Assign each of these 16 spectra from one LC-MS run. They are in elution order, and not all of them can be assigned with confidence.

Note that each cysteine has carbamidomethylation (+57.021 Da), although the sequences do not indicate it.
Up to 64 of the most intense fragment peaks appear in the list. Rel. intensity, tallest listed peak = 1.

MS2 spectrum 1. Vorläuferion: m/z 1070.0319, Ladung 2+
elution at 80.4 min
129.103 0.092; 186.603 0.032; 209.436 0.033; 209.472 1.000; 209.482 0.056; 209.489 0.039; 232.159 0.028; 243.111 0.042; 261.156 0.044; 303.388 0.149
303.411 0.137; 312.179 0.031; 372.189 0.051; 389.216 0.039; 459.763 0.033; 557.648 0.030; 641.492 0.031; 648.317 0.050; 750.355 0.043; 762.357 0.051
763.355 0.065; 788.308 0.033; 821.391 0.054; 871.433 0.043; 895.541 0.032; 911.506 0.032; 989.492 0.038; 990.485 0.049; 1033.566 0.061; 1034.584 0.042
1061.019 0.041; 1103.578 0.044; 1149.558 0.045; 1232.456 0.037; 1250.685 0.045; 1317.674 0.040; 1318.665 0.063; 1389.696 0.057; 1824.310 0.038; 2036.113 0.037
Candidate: KFEGSAEASQININCVQNK picked at isotope +2 - 0.75; alternatively KFEGSAEASQ[Deamidated]ININCVQNK picked at isotope +1 - 0.10
Peak annotations for the leading candidate: y1-H2O (129.103), y6 iso1 (763.355), y3-NH3 (372.189), y6 (762.357), y5 (648.317), y2 (261.156), y13-H2O 2+ (750.355), y11 (1317.674), y3 (389.216), y8 (989.492)

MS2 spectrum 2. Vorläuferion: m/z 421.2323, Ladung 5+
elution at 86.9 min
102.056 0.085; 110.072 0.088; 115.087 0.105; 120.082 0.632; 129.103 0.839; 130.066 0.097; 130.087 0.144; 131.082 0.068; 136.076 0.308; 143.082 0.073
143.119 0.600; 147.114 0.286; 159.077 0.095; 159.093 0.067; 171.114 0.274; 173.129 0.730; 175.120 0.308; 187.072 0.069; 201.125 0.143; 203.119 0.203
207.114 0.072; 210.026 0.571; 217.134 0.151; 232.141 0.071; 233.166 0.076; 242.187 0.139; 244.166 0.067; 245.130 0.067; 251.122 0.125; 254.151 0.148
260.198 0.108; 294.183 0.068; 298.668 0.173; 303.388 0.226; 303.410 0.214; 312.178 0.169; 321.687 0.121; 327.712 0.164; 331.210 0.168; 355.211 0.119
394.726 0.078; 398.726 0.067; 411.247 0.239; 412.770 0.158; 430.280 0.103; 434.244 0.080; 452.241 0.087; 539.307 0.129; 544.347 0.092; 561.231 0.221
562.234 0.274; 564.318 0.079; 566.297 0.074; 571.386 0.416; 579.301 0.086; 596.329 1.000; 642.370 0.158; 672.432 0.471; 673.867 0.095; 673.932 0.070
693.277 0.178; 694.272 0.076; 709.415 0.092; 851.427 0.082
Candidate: LKSFEDKPFAAASIGQVHR picked at isotope +1 - 0.99
PTMs: none
Bond coverage: 9 of 18
From protein: Coenzyme Q8 (Coq8, Q9VYI6)
Location: 346-364
Peak annotations: y5 (596.329), Imm-F (120.082), y1 (175.120), y3 (411.247), y5 2+ (298.668), y2 (312.178), b2 (242.187), y4 (539.307), y6 2+ (355.211), y6 (709.415), Imm-H (110.072), y5-NH3 (579.301), Imm-E (102.056), y8 2+ (434.244), y7 2+ (398.726)

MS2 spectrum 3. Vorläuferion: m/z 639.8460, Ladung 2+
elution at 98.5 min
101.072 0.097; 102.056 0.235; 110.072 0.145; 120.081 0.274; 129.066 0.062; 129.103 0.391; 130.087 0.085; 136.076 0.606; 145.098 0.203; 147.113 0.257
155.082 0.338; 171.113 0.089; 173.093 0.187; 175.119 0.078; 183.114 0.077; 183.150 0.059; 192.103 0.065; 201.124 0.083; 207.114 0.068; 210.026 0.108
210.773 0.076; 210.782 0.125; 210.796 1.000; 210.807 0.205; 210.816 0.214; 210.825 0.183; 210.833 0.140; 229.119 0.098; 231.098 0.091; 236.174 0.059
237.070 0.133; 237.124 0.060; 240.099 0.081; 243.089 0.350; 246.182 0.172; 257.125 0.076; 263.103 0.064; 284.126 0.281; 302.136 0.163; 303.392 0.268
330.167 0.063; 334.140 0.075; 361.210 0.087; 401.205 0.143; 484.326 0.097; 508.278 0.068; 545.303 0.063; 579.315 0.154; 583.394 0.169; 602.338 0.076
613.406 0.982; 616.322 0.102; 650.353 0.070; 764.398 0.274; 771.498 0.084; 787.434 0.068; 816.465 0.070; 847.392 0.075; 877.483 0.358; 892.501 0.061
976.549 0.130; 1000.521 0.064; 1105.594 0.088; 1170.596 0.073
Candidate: ATEVINAAFDVK picked at isotope +1 - 0.99
PTMs: none
Bond coverage: 10 of 11
Peak annotations: y1-H2O (129.103), y8 (877.483), b2-H2O (155.082), b3-H2O (284.126), Imm-F (120.081), y7 (764.398), y1 (147.113), Imm-E (102.056), a2 (145.098), b2 (173.093), y2 (246.182), b3 (302.136), y5 (579.315), b4 (401.205), y9 (976.549), y10 (1105.594), y3 (361.210), y1-NH3 (130.087), NAA internal (257.125), AFD internal (334.140), y6 (650.353), y4 (508.278), TEV internal (330.167)

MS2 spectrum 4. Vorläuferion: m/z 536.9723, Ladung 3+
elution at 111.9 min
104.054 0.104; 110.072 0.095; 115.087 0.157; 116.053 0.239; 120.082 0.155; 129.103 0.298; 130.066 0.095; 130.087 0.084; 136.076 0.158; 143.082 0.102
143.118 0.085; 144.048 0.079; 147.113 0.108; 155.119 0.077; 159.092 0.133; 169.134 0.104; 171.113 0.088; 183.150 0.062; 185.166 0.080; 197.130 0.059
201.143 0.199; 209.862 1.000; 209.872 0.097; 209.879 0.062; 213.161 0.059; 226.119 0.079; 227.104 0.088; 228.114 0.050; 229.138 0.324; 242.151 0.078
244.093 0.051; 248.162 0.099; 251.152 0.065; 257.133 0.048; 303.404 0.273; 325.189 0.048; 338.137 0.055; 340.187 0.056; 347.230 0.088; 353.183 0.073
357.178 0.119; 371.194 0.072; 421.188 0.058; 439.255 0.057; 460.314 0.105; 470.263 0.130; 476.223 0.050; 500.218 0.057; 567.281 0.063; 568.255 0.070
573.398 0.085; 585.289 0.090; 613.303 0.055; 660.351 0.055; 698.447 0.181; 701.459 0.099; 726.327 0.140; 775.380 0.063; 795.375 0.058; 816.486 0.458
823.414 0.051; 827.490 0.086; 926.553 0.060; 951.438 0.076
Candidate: EAAVVDPVEPELVIK picked at isotope +1 - 0.90
PTMs: none
Bond coverage: 7 of 14
Peak annotations: y1-H2O (129.103), y6 (698.447), b5 (470.263), y1 (147.113), b6 (585.289), y7 (827.490), y1-NH3 (130.087), b4-H2O (353.183), b4 (371.194), b6-H2O (567.281), y8 (926.553)

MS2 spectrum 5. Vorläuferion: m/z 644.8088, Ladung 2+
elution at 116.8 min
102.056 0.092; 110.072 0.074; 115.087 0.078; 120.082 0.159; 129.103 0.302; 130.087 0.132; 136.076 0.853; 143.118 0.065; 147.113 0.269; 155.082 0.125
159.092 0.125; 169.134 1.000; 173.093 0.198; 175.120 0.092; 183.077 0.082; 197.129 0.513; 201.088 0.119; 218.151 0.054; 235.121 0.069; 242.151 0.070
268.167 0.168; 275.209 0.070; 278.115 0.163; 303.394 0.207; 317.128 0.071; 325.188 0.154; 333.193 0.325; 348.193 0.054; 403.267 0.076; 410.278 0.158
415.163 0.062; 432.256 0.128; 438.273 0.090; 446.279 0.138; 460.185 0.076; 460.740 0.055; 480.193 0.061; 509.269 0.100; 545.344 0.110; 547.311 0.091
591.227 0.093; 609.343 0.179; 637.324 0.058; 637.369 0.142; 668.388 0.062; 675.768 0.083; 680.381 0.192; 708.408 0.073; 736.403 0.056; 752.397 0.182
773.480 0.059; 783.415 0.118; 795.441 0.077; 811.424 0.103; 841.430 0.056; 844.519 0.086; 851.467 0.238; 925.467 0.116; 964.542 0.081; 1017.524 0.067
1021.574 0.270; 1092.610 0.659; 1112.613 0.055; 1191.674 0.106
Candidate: EAYNMAYLWK - 0.99
PTMs: none
Bond coverage: 8 of 9
Peak annotations: Imm-Y (136.076), y2 (333.193), y1-H2O (129.103), y1 (147.113), a2 (173.093), y5 (680.381), y4 (609.343), y3 (446.279), y1-NH3 (130.087), Imm-W (159.092), b2 (201.088), y7 (925.467), y6 (811.424), b5-H2O (591.227), a1 (102.056), b2-H2O (183.077), b4-H2O (460.185), NMA internal (317.128), AYNM internal (480.193), AYL internal (348.193)

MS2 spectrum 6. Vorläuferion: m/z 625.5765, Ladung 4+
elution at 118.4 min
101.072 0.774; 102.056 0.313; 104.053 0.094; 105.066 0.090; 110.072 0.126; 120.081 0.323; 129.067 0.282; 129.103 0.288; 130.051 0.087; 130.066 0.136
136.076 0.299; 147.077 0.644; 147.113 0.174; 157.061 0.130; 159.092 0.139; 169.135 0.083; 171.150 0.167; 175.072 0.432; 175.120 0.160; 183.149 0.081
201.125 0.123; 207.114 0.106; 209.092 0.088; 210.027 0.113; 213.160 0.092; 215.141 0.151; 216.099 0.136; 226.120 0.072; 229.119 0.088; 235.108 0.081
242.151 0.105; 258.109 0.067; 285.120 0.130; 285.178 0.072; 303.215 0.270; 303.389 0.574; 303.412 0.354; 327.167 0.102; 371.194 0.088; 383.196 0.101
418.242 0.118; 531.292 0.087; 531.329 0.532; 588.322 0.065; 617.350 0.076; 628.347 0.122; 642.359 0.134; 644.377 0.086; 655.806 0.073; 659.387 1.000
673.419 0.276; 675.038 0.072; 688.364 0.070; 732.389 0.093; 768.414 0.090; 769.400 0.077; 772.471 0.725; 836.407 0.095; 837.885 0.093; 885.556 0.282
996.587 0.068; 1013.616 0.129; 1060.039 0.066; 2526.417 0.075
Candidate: SSQGDSNDHKSVLEQLLQIDRK picked at isotope +2 - 0.98
PTMs: none
Bond coverage: 11 of 21
From protein: Probable cytochrome P450 12c1, mitochondrial (Cyp12c1, Q9VVR9)
Location: 290-311
Peak annotations: y5 (659.387), Imm-Q (101.072), y6 (772.471), a2 (147.077), y4 (531.329), b2 (175.072), Imm-E (102.056), y1-H2O (129.103), y7 (885.556), y2 (303.215), y1 (147.113), SQ internal (216.099), y5-NH3 (642.359), b2-H2O (157.061), b3-H2O (285.120), y8 (1013.616), Imm-H (110.072), ID-CO internal (201.125), y3 (418.242), QL internal (242.151), y19 3+ (732.389), VL internal (213.160), ID internal (229.119), LEQ internal (371.194), y17 3+ (675.038), y8-NH3 (996.587), EQ internal (258.109)

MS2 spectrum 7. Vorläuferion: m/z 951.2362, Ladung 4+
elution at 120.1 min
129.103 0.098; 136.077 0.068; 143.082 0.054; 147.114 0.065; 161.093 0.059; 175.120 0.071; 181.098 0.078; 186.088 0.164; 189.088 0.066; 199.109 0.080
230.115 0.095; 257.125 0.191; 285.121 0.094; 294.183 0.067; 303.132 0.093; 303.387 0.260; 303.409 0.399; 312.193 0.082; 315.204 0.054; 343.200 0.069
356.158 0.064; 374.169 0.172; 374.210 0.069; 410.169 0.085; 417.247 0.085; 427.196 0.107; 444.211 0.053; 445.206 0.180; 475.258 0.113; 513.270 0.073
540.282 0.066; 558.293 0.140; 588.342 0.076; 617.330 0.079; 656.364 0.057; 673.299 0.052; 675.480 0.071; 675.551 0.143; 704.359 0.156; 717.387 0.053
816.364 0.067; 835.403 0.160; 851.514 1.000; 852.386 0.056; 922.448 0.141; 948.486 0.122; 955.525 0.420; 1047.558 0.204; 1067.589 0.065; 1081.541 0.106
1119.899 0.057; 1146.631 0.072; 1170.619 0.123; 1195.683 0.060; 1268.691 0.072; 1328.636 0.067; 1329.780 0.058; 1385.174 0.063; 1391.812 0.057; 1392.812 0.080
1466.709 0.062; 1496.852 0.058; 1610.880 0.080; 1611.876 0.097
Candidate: STNAALPTIYIEGTAHCAN[Deamidated]MYEPVKTDPPQLVAAR picked at isotope +1 - 0.80; alternatively STNAALPTIYIEGTAHCANMYEPVKTDPPQLVAAR picked at isotope +2 - 0.10
Peak annotations for the leading candidate: y8 (851.514), NAA internal (257.125), b5 (445.206), b4 (374.169), b6 (558.293), y9-NH3 2+ (475.258), b5-H2O (427.196), GTA internal (230.115), b3-H2O (285.121), b3 (303.132), LPT internal (312.193), y13 iso1 (1392.812), PTIYI internal (588.342), y1 (175.120), Imm-Y (136.077), LPT-H2O internal (294.183), y24 2+ (1328.636), b2 (189.088), b6-H2O (540.282), y10 (1067.589), b4-H2O (356.158), y25 2+ (1385.174), y26 2+ (1466.709), y11 (1195.683), a2 (161.093), y13 (1391.812), PTIYIE internal (717.387)

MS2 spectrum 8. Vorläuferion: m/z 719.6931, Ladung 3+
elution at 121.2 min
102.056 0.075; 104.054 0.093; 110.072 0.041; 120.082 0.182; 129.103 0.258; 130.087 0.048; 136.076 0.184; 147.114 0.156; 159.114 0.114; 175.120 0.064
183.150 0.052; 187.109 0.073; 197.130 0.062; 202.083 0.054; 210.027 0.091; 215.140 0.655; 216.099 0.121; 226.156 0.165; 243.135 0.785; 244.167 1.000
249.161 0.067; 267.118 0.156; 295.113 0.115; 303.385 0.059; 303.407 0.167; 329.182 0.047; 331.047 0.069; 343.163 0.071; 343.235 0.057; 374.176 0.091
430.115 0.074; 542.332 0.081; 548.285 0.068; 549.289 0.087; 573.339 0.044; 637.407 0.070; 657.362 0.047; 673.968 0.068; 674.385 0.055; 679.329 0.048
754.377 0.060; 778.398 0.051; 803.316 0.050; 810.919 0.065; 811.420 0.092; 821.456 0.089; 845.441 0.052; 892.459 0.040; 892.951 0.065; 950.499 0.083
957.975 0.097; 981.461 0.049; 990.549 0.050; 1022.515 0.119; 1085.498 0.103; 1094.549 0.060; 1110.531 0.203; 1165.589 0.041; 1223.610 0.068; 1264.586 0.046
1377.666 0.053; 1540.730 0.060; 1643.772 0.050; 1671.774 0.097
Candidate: no reliable match

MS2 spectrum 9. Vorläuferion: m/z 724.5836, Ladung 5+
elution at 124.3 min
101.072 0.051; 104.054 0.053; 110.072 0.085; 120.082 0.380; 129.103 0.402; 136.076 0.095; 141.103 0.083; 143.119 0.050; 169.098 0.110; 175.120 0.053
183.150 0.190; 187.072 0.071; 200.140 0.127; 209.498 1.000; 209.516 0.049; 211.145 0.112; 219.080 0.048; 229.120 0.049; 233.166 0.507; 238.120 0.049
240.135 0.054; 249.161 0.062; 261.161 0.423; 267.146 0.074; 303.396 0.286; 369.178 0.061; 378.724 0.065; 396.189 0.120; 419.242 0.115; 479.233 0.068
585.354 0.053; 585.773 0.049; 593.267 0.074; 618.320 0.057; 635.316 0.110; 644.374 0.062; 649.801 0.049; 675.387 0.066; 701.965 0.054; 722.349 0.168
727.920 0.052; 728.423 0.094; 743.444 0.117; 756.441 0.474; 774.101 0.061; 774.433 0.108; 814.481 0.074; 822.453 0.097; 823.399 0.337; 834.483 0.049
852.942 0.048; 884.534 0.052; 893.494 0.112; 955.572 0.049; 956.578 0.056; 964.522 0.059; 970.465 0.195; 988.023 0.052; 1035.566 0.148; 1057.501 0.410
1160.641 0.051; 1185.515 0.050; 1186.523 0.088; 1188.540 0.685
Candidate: LPAATSTHEDFQPGTLFHNVLGDTIAKPEQVRK picked at isotope +1 - 0.90
PTMs: none
Bond coverage: 9 of 32
From protein: Probable 2-oxoadipate dehydrogenase complex component E1 homolog (Oadh, Q9VA02)
Location: 773-805
Peak annotations: y6 (756.441), y1-H2O (129.103), Imm-F (120.082), a2 (183.150), b2 (211.145), y21 3+ iso1 (774.433), y13 2+ iso1 (728.423), Imm-H (110.072), y6 2+ (378.724), y21 3+ (774.101), y8 iso1 (956.578), y10 2+ (585.354), y7 (884.534), y13 2+ (727.920), y21 2+ (1160.641), Imm-Q (101.072), b12 2+ (649.801), b11 2+ (585.773), y15 2+ (834.483), y8 (955.572)

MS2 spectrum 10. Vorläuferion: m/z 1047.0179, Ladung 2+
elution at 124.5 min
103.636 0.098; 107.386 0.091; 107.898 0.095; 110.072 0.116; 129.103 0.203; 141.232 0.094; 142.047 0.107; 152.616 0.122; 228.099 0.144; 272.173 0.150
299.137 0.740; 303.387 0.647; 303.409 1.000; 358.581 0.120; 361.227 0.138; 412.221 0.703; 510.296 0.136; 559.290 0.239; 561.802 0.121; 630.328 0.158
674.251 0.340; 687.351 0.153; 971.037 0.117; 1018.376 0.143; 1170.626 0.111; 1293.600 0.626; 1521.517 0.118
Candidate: [Formyl]-QAAIFAGLPTNVCCTTVNK - 0.40; alternatively another sequence or form - 0.60
Peak annotations: b3 (299.137), b4 (412.221), y11 (1293.600), b5 (559.290), y1-H2O (129.103), b6 (630.328), b7 (687.351), b2 (228.099)

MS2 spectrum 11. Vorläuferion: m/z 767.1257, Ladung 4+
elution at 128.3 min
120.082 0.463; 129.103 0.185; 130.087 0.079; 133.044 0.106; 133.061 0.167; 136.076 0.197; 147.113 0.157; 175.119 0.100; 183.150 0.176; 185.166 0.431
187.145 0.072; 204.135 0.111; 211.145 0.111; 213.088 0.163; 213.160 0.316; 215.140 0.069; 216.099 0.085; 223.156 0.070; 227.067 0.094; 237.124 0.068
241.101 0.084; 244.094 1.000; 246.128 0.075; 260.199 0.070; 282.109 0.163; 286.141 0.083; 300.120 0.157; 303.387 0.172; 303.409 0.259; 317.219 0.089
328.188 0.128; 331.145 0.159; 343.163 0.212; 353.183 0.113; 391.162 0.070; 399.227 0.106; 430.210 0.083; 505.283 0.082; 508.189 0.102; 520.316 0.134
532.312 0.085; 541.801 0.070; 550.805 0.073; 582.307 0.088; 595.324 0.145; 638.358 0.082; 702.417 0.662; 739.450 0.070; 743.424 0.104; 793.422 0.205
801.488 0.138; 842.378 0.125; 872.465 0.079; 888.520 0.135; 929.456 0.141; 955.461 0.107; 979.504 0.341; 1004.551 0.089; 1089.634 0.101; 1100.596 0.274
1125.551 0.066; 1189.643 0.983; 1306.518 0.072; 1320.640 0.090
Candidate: IVDAFGMSETAGCHTICLPDSVGLNTIGK picked at isotope +2 - 0.90
PTMs: only the fixed ones
Bond coverage: 11 of 28
From protein: Very long-chain-fatty-acid--CoA ligase bubblegum (bgm, Q9V3S9)
Location: 415-443
Peak annotations: y7 (702.417), Imm-F (120.082), a2 (185.166), b2 (213.160), y11 (1100.596), y1-H2O (129.103), PDS-H2O internal (282.109), y1 (147.113), PDS internal (300.120), y8 (801.488), y9 (888.520), b3 (328.188), y2 (204.135), b4 (399.227), Imm-C(cam) (133.044), y3 (317.219), y5 (532.312), VDA internal (286.141), y1-NH3 (130.087), y11 2+ (550.805), DAFG internal (391.162), y11-H2O 2+ (541.801)

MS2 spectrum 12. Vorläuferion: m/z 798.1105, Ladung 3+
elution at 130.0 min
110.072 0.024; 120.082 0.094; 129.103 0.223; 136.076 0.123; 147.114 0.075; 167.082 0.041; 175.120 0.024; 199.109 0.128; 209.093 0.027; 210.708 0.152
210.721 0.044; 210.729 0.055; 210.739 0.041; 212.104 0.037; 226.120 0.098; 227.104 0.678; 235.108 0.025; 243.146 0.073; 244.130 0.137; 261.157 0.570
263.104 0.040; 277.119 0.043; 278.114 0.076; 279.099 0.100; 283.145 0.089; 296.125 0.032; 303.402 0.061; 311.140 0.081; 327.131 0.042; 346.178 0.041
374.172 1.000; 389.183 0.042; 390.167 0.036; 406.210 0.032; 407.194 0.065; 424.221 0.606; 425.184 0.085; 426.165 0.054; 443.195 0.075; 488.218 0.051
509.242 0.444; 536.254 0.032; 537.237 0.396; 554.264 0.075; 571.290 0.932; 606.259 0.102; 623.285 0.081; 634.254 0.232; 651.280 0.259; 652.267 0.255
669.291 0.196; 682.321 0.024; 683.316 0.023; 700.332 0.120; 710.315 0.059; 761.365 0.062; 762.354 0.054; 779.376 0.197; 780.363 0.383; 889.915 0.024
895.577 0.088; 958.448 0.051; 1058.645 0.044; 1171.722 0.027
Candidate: GNPNDPANLDVIIYPTAIKLPR picked at isotope +1 - 0.45; alternatively another sequence or form - 0.55
Peak annotations: Imm-Y (136.076), y8 (895.577), y9 (1058.645), y10 (1171.722), y1 (175.120)

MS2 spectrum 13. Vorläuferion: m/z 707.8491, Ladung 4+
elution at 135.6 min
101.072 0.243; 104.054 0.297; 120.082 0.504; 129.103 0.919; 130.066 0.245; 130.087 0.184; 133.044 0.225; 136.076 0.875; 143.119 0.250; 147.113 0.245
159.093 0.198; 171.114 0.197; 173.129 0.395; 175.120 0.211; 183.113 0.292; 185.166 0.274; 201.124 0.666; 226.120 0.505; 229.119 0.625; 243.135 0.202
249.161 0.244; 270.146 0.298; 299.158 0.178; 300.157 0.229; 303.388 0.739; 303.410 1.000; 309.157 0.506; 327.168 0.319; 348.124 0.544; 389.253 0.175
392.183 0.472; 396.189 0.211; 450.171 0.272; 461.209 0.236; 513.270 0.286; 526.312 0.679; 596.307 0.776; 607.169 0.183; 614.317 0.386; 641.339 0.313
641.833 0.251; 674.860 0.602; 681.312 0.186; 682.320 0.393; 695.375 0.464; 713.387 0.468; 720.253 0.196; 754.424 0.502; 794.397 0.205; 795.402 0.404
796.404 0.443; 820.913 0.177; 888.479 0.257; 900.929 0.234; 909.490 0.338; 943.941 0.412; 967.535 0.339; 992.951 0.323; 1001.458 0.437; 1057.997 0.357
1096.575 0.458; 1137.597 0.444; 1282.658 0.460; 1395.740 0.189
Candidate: LSSPQTVIDSCEDIWENVLDHNKK picked at isotope +1 - 0.99
PTMs: only the fixed ones
Bond coverage: 15 of 23
Peak annotations: y1-H2O (129.103), b6-H2O (596.307), y4 (526.312), b2 (201.124), PQT-H2O internal (309.157), y6 (754.424), b7 (713.387), b7-H2O (695.375), y10 (1282.658), y9 (1096.575), y16 2+ (1001.458), y15 2+ (943.941), a2 (173.129), b6 (614.317), y17 2+ (1057.997), y8 (967.535), y16-NH3 2+ (992.951), PQT internal (327.168), y5 (641.339), b3-H2O (270.146), b2-H2O (183.113), b5 (513.270), y10 2+ (641.833), y1 (147.113), Imm-Q (101.072), Imm-C(cam) (133.044), Imm-W (159.093), y11 (1395.740), y1-NH3 (130.087), y3 (389.253)

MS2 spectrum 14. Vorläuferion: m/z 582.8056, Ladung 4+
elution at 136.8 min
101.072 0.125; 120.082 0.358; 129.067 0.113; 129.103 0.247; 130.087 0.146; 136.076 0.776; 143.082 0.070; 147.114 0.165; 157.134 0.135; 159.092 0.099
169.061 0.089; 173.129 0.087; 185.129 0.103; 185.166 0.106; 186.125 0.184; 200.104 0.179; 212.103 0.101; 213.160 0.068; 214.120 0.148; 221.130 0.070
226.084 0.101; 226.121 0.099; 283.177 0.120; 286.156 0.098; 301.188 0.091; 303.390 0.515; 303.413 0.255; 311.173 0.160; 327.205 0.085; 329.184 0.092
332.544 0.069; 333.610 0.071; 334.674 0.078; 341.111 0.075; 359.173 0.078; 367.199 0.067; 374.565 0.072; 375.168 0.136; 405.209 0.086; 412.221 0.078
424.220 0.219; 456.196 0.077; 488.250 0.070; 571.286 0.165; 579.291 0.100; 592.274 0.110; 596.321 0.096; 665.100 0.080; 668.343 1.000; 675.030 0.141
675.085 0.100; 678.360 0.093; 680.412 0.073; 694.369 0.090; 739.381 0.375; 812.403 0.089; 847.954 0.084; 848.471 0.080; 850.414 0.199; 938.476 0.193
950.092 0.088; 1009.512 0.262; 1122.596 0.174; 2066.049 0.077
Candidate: AGTVWVNTYNVLAAQAPFGGYK picked at isotope +1 - 0.95
PTMs: none
Bond coverage: 11 of 21
Peak annotations: y6 (668.343), Imm-Y (136.076), y7 (739.381), Imm-F (120.082), y10 (1009.512), y1-H2O (129.103), y4 (424.220), y8-NH3 (850.414), y9 (938.476), VN-CO internal (186.125), AQ internal (200.104), y11 (1122.596), y5 (571.286), y1 (147.114), b4-H2O (311.173), VN internal (214.120), y1-NH3 (130.087), LA-CO internal (157.134), a2 (101.072), b2 (129.067), VL-CO internal (185.166), LA internal (185.129), b3-H2O (212.103), Imm-W (159.092), VW internal (286.156), b6-H2O (596.321), b4 (329.184), a4 (301.188), b8-NH3 (812.403), NVL internal (327.205), PFGG internal (359.173), y6 2+ (334.674), AA internal (143.082), VL internal (213.160), y3 (367.199)

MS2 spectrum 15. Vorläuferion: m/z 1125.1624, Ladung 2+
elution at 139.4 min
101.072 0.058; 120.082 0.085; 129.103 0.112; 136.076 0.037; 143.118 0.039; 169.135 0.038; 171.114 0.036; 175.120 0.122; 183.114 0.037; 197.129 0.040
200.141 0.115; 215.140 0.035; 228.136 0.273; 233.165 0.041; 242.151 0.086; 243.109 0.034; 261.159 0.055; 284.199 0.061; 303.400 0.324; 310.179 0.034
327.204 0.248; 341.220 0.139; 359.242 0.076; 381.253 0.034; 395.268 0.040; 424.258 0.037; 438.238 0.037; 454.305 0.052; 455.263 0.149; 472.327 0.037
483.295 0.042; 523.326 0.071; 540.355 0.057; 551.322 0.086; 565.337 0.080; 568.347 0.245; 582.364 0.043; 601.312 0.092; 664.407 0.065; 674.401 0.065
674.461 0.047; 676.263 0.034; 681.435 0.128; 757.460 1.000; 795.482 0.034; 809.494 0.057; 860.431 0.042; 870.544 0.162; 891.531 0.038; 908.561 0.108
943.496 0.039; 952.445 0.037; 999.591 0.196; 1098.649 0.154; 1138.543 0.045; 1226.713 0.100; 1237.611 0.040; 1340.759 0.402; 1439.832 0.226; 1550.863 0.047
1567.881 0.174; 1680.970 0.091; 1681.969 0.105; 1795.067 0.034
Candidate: NLVQLLQVNQVEIPSTIALR picked at isotope +1 - 0.99
PTMs: none
Bond coverage: 15 of 19
Peak annotations: y7 (757.460), y12 (1340.759), b2 (228.136), b3 (327.204), b5 (568.347), y13 (1439.832), y9 (999.591), y14 (1567.881), y8 (870.544), y10 (1098.649), b4 (455.263), LVQ internal (341.220), b6 (681.435), y1 (175.120), a2 (200.141), b8 (908.561), y15 iso1 (1681.969), y11 (1226.713), y15 (1680.970), b5-NH3 (551.322), QL internal (242.151), y3 (359.242), b6-NH3 (664.407), Imm-Q (101.072), a5 (540.355), b7 (809.494), LVQL internal (454.305), y14-NH3 (1550.863), QLLQ internal (483.295), TI-H2O internal (197.129), b8-NH3 (891.531), b4-NH3 (438.238), y4 (472.327), TI internal (215.140), NQ internal (243.109), b3-NH3 (310.179)

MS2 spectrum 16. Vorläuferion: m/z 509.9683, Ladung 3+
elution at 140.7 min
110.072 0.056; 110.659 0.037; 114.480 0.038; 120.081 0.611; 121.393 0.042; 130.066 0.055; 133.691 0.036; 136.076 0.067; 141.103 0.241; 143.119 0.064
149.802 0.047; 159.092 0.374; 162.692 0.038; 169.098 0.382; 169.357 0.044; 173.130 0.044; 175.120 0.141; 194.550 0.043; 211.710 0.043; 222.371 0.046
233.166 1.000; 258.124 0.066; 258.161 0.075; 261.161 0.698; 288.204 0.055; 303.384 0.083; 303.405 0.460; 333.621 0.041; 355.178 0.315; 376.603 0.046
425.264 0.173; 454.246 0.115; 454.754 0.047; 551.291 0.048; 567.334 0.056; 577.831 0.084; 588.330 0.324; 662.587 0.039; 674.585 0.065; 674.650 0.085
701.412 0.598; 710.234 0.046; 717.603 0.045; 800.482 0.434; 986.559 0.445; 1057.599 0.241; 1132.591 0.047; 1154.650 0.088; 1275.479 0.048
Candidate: LFIPAWVLYHIR - 0.99
PTMs: none
Bond coverage: 10 of 11
From protein: Cytochrome c oxidase subunit 8, isoform A (COX8, Q9VP19)
Location: 51-62
Peak annotations: a2 (233.166), b2 (261.161), Imm-F (120.081), y5 (701.412), y7 (986.559), y6 (800.482), PA internal (169.098), Imm-W (159.092), y4 (588.330), PAW internal (355.178), y8 (1057.599), PA-CO internal (141.103), y3 (425.264), y1 (175.120), PAWV internal (454.246), y9 (1154.650), y9 2+ (577.831), Imm-Y (136.076), AW internal (258.124), Imm-H (110.072), PAWVL internal (567.334), y2 (288.204)

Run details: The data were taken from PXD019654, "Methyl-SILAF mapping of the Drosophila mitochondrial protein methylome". The sample was prepared from Drosophila melanogaster. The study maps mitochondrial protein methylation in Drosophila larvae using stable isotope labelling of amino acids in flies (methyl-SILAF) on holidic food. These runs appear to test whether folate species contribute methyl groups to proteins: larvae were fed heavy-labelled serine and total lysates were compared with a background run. The proteins were cleaved with trypsin. MS2 fragmentation method: HCD.